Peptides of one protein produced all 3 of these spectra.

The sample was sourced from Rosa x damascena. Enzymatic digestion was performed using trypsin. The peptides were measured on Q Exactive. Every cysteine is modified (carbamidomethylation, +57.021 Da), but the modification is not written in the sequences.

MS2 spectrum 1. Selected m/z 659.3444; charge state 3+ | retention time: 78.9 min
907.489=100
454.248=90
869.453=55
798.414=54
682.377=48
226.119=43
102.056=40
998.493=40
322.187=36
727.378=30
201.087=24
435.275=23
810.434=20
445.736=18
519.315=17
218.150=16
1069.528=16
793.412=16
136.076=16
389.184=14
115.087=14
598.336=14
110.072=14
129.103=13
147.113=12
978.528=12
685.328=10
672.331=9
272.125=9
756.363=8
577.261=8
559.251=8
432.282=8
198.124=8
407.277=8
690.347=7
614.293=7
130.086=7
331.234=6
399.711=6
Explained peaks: 102.056 (imm E) | 110.072 (imm H) | 129.103 (y1-H2O) | 130.086 (y1-NH3) | 136.076 (imm Y) | 147.113 (y1) | 198.124 (internal PQ-CO) | 201.087 (internal EA) | 218.150 (y2) | 226.119 (internal PQ) | 272.125 (internal EAA) | 322.187 (b3) | 331.234 (y3) | 389.184 (internal PQY) | 399.711 (b7^2) | 407.277 (a4) | 432.282 (y4) | 435.275 (b4) | 445.736 (y8-NH3^2) | 454.248 (y8^2) | 519.315 (y5) | 577.261 (internal PQYST) | 598.336 (b5) | 682.377 (y6) | 690.347 (internal PQYSTL) | 727.378 (b6) | 793.412 (y7-NH3) | 798.414 (b7) | 810.434 (y7) | 869.453 (b8) | 907.489 (y8) | 978.528 (y9) | 998.493 (b9) | 1069.528 (b10)
Peptide matches:
* LAHLYEAAEAPQYSTLAK [99%]

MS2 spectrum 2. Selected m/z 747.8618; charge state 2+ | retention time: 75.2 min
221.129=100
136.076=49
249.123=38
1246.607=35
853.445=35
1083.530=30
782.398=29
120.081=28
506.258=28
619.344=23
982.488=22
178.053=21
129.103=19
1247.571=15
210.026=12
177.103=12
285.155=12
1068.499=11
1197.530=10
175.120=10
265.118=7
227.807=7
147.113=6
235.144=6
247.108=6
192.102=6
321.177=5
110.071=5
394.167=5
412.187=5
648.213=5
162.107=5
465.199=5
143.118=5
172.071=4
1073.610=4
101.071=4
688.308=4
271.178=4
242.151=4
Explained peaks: 101.071 (imm Q) | 120.081 (imm F) | 129.103 (y1-H2O) | 136.076 (imm Y) | 147.113 (y1) | 221.129 (a2) | 247.108 (internal YT-H2O) | 249.123 (b2) | 265.118 (internal YT) | 321.177 (y3) | 412.187 (b3) | 465.199 (internal YTEA) | 506.258 (y5) | 619.344 (y6) | 782.398 (y7) | 853.445 (y8) | 982.488 (y9) | 1083.530 (y10) | 1246.607 (y11)
Peptide matches:
* TFYTEAYLGQSSK [99%]

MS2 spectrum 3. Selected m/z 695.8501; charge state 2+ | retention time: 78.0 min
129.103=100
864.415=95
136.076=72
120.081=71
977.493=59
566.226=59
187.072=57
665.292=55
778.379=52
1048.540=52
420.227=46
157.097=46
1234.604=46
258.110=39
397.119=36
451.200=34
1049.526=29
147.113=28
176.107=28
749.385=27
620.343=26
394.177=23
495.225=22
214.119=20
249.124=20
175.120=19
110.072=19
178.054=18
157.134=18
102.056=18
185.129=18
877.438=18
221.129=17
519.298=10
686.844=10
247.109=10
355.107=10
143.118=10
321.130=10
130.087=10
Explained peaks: 102.056 (imm E) | 129.103 (a2) | 130.087 (y1-NH3) | 147.113 (y1) | 157.097 (b2) | 157.134 (internal AL-CO) | 185.129 (internal AL) | 187.072 (internal GE) | 214.119 (b3) | 258.110 (internal GEA) | 420.227 (y3) | 519.298 (y4) | 620.343 (y5) | 686.844 (parent-H2O^2) | 749.385 (y6) | 864.415 (y7) | 977.493 (y8) | 1048.540 (y9) | 1234.604 (y11)
Peptide matches:
* GVGEALDETVCIK [99%]

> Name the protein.
Alpha-mannosidase (RchiOBHm_Chr2g0099201, A0A2P6RLT0, Rosa chinensis).

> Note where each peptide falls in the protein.
TFYTEAYLGQSSK (540-552), GVGEALDETVCIK (815-827), LAHLYEAAEAPQYSTLAK (915-932).

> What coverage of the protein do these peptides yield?
They cover 4% of the protein, 44 of its 1005 residues.